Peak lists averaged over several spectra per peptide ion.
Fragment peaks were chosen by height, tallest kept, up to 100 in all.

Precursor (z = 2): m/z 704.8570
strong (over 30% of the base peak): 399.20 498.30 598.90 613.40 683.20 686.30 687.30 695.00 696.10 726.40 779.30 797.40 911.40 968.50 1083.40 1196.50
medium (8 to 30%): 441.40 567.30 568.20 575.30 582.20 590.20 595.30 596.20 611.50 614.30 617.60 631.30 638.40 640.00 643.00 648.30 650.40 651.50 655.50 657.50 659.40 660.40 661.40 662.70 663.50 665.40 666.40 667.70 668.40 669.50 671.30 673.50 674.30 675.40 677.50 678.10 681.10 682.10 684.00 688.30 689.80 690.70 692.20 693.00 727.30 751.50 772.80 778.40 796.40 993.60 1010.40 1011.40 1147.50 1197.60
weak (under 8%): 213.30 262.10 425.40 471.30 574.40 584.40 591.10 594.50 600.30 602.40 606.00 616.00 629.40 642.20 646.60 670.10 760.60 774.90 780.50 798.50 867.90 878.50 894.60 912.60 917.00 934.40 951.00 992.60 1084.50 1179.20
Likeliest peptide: LVIDGNAIDVHNE
Chance of being right: 99%
PTMs: none; Chemical formula: C60H97N17O22; Calculated monoisotopic mass: 1407.6994 Da; Matched intensity: 46%; Species: Schizosaccharomyces pombe
Peak identities: y2 262.10 | y3 399.20 | y5 613.40 | y6 726.40 | y7 797.40 | y8 911.40 | y9 968.50 | y10 1083.40 | y11 1196.50 | y11++ 598.90 | y12++ 648.30 | b2 213.30 | b4 441.40 | b7 683.20 | b8 796.40 | b10 1010.40 | b11 1147.50 | b6-H2O 594.50 | b7-H2O 665.40 | b7-NH3 666.40 | b8-H2O 778.40 | b10-H2O 992.60 | b10-NH3 993.60 | a6 584.40 | y4 or b5 498.30 | b6-NH3 or y5-H2O 595.30 | y5 13C 614.30 | y6 13C 727.30 | y7 13C 798.50 | y8 13C 912.60 | b10 13C 1011.40 | y10 13C 1084.50 | y11 13C 1197.60

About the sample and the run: The sample originates from Schizosaccharomyces pombe. The experiment used CID for fragmentation. The fragment scans are low resolution (about ±0.5 m/z).